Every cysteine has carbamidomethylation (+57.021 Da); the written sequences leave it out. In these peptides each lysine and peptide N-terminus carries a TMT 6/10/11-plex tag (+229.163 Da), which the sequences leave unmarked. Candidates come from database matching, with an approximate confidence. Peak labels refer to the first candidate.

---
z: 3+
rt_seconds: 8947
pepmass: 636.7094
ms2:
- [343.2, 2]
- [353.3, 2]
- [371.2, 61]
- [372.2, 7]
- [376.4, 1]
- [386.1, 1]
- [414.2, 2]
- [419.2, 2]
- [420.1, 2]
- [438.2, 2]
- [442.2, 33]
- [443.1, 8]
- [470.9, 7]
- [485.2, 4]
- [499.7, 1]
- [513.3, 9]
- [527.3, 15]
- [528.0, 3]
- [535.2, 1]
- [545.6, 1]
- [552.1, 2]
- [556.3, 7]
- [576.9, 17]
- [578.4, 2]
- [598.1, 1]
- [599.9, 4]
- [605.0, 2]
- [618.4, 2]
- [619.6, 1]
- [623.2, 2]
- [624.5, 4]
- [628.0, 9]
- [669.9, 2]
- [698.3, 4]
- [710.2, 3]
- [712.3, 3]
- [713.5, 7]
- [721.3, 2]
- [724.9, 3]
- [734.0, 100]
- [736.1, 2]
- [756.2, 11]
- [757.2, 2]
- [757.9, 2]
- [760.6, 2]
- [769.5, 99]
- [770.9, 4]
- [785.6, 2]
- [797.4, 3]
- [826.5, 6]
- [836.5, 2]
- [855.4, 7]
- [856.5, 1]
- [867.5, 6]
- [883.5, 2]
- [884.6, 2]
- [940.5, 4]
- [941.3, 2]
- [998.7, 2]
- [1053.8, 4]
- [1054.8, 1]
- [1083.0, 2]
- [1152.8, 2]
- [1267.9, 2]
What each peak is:
y3 371.2
y4 442.2
y5 513.3
y7 756.2
y8 855.4
y14++ 712.3
b3 485.2
b5 713.5
b6 826.5
b8 940.5
b8++ 470.9
b9++ 527.3
b10++ 576.9
b12++ 698.3
b13++ 734.0
b14++ 769.5
b16++ 867.5
y8-H2O++ 419.2
b13-H2O++ 724.9
b14-H2O++ 760.6
y3 isotope 372.2
y4 isotope 443.1
y7 isotope 757.2
y8 isotope 856.5
b8 isotope 941.3
Top hit: ALAEVIGGIVDQAAPVR
ID confidence: 99%
Alternatives: none
Modifications: only the fixed ones
Molecular formula: C82[13C]4H147N22[15N]O25
Share of listed intensity explained: 82%
Bond coverage: 10 of 16
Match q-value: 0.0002
Protein's organism: Paratrimastix pyriformis
Neutral mass: 1907.106 Da

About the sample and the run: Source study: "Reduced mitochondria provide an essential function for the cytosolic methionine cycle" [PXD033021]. The sample originates from Paratrimastix pyriformis. Experimental condition: material: cells; tmt channels: differential centrifugation subcellular fractions (LOPIT). Protease used: trypsin. Spectra from Orbitrap Fusion, fragmentation method CID. Fragments were measured at unit resolution, so match them within 0.5 m/z.